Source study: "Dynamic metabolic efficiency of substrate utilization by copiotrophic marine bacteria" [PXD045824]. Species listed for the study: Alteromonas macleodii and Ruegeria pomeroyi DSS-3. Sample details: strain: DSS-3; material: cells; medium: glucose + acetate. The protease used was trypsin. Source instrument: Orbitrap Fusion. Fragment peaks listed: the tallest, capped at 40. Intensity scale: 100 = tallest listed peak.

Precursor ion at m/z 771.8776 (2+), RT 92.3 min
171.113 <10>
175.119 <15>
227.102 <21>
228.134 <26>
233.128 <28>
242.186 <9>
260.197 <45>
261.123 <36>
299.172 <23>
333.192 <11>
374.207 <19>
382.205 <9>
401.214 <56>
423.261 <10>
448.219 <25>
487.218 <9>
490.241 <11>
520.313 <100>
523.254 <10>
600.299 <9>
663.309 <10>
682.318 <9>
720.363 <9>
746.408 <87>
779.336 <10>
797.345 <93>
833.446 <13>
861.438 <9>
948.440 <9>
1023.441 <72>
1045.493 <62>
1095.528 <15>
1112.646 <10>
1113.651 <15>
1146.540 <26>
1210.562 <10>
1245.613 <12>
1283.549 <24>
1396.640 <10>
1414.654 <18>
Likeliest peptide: KGFDSFDPEPYLK
ID confidence: very strong, 99%
Modifications: none
Molecular formula: C73H103N15O22
Explained intensity: 68%
Backbone bonds with an ion: 9 of 12
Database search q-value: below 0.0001
Fragment ions: 520.313 y4, 797.345 b7, 746.408 y6, 1023.441 b9, 260.197 y2, 261.123 PY internal, 233.128 PY-CO internal, 448.219 b4, 1283.549 b11, 227.102 PE internal, 374.207 PYL internal, 1414.654 y12, 1095.528 y9, 333.192 b3, 423.261 y3, 779.336 b7-H2O, 1210.562 y10, 1396.640 b12, 600.299 PEPYL internal, 682.318 b6, 861.438 y7, 487.218 PEPY internal, 242.186 y2-H2O